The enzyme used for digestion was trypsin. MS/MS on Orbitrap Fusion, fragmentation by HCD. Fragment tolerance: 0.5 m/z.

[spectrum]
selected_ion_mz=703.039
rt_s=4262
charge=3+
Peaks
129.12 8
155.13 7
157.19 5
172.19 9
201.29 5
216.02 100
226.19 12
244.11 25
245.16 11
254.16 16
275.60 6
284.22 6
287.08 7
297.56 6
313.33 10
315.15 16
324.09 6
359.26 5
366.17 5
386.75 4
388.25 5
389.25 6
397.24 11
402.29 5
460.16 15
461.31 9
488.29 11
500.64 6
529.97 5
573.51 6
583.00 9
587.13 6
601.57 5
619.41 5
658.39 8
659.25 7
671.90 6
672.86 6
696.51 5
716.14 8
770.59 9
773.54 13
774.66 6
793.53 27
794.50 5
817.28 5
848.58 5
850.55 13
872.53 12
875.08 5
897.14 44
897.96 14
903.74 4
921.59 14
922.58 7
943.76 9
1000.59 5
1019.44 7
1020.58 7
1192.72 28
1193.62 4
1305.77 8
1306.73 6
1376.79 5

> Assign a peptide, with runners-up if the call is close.
TNVPGVYAIGDVAGPPMLAHK (99%)

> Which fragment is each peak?
129.12 -> y1-H2O, 216.02 -> b2, 284.22 -> y2, 315.15 -> b3, 397.24 -> y7++, 696.51 -> y6, 770.59 -> y15++, 793.53 -> y7, 794.50 -> y7 M+1, 848.58 -> y17++, 850.55 -> y8, 897.14 -> y18++, 921.59 -> y9, 922.58 -> y9 M+1, 1020.58 -> y10, 1192.72 -> y12, 1193.62 -> y12 M+1, 1305.77 -> y13, 1306.73 -> y13 M+1, 1376.79 -> y14

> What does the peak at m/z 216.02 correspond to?
Peak at m/z 216.02, assigned b2: the first 2 residues (TN), charge 1+.

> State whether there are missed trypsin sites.
No.